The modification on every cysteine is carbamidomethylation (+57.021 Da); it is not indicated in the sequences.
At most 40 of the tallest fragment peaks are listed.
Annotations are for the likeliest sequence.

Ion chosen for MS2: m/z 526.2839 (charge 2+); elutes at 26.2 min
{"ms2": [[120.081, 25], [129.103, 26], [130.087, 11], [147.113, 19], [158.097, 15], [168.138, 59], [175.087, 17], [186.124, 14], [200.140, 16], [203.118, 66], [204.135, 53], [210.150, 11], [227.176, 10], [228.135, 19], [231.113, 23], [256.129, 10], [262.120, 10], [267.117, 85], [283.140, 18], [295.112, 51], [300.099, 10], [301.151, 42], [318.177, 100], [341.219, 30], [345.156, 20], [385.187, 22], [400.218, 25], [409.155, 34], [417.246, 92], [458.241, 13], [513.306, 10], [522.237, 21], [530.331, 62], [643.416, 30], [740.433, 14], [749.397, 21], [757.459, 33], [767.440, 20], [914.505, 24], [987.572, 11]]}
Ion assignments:
m/z 147.113: y1 +K
m/z 204.135: y2 +G
m/z 318.177: y3 +N
m/z 417.246: y4 +V
m/z 530.331: y5 +I
m/z 643.416: y6 +L
m/z 757.459: y7 +N
m/z 295.112: b2 +M(ox)F
m/z 409.155: b3 +N
m/z 522.237: b4 +L
m/z 129.103: y1-H2O
m/z 130.087: y1-NH3
m/z 186.124: y2-H2O
m/z 301.151: y3-NH3
m/z 400.218: y4-NH3
m/z 513.306: y5-NH3
m/z 740.433: y7-NH3
m/z 231.113: b2-CH4SO
m/z 345.156: b3-CH4SO
m/z 458.241: b4-CH4SO
m/z 267.117: a2
m/z 200.140: internal-NL-CO
m/z 227.176: internal-LI
m/z 228.135: internal-NL
m/z 262.120: internal-FN
m/z 341.219: internal-NLI
m/z 120.081: imm. F
Match: M(ox)FNLIVNGK
How sure: 0.99
Chemical formula: C47H78N12O13S; Theoretical neutral mass: 1050.5532 Da; Mass error: +0.0 ppm; Share of listed intensity explained: 75%; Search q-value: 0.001; From protein: Choice-of-anchor A domain-containing protein (ACA1_164810, L8GRM4); Order taken from the database: M1-F2

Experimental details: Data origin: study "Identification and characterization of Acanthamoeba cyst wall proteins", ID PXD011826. The sample derives from Acanthamoeba castellanii str. Neff. Sample details: strain: Neff; material: purified mature cyst walls. The protease used was trypsin.